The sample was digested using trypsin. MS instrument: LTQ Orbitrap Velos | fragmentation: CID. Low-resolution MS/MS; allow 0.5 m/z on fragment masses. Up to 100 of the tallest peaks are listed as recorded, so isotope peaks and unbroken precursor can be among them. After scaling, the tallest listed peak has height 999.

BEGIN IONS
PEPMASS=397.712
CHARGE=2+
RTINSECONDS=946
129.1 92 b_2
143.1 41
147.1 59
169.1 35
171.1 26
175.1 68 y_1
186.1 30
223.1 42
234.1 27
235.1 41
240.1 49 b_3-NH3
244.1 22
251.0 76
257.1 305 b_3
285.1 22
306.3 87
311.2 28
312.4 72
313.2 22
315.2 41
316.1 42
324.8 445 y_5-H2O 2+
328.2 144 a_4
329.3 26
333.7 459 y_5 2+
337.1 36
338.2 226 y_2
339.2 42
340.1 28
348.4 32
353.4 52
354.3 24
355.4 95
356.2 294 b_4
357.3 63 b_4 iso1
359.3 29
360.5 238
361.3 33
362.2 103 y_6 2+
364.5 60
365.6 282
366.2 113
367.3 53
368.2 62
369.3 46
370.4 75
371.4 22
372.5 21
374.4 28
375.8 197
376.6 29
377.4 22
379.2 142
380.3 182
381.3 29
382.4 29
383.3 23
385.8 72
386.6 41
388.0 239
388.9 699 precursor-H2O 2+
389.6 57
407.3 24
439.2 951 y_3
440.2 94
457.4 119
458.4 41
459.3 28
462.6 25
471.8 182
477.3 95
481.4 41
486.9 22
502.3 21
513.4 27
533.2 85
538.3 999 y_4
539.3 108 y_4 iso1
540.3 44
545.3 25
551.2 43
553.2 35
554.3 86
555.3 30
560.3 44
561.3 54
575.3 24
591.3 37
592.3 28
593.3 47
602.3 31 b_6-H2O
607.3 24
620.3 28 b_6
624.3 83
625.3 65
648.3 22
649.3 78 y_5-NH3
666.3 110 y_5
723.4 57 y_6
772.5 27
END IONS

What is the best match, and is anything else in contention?
1. AGQVTYR, 99%

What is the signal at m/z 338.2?
Assignment for m/z 338.2: y_2, i.e. the last 2 residues (YR), charge 1+.

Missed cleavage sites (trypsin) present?
No missed cleavages.

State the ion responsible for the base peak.
Peak m/z 538.3 -> y_4: the last 4 residues (VTYR), charge 1+.

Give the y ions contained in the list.
y1, y2, y3, y4, y5 and y6.